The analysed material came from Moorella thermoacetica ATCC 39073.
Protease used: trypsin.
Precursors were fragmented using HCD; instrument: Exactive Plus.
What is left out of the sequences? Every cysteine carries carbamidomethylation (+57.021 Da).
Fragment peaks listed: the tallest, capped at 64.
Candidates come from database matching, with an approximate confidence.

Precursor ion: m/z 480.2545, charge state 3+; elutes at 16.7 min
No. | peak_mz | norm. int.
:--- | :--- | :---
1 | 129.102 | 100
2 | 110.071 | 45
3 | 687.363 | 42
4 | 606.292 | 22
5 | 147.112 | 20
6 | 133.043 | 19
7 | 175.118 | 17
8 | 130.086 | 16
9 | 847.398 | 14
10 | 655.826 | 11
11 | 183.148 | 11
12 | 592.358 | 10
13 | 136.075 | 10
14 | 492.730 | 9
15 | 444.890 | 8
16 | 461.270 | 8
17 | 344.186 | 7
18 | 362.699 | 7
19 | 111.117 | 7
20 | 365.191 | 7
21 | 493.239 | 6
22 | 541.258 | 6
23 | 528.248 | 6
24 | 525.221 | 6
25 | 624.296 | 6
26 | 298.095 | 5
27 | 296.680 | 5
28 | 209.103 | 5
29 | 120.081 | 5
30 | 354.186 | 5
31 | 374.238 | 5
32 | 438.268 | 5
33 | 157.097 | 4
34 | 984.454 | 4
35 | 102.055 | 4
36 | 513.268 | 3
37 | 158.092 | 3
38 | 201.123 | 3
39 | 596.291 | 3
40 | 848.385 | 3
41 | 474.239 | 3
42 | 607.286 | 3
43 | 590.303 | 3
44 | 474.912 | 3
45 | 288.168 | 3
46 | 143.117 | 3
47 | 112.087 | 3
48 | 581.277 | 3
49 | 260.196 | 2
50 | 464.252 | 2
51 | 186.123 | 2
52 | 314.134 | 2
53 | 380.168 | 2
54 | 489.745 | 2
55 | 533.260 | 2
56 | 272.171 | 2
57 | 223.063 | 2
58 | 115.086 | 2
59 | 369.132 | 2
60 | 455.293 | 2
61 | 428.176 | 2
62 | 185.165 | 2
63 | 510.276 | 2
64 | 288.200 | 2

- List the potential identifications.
  KVGVAHCPESNLK
Confidence in the match: almost certain

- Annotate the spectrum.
  y1 = 147.112, y2 = 260.196, y3 = 374.238, y4 = 461.270, y6 = 687.363, y6++ = 344.186, y7 = 847.398, y8 = 984.454, y8++ = 492.730, y9++ = 528.248, y11++ = 606.292, y12++ = 655.826, b5 = 455.293, b6 = 592.358, b6++ = 296.680, b9++ = 489.745, b10++ = 533.260, y1-H2O = 129.102, y1-NH3 = 130.086, b5-NH3 = 438.268, b6-NH3++ = 288.168, b11-H2O++ = 581.277, internal VG = 157.097, internal AH = 209.103, internal HC = 298.095, internal PES = 314.134, internal GVAH = 365.191, internal AHC = 369.132, internal PESN = 428.176, internal PESNL = 541.258, imm. E = 102.055, imm. H = 110.071, imm. C(cam) = 133.043